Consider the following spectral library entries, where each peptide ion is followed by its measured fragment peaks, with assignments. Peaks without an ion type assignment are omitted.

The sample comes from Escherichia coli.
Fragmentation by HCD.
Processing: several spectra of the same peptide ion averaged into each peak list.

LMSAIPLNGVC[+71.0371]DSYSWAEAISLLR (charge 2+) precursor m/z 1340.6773
217.137	12	a2
245.132	20	b2
290.117	12	internal MSA
314.154	14	b3-H2O
325.187	18	internal PLN
332.164	14	b3
375.206	16	a4
385.190	57	b4-H2O
385.245	25	internal AISL
403.201	49	b4
481.277	13	internal PLNGV
488.311	24	y4
516.287	14	b5
672.441	15	y6
801.481	12	y7
872.521	17	y8
1058.592	12	y9
1074.525	14	y19-NH3(2+)
1083.035	39	y19(2+)
1083.534	65	y19(2+) iso1
1145.622	19	y10
1308.688	15	y11
1395.719	27	y12
1510.743	14	y13
1684.795	49	y14
1840.885	31	y16
1954.922	16	y17
2165.054	100	y19
How sure: 0.99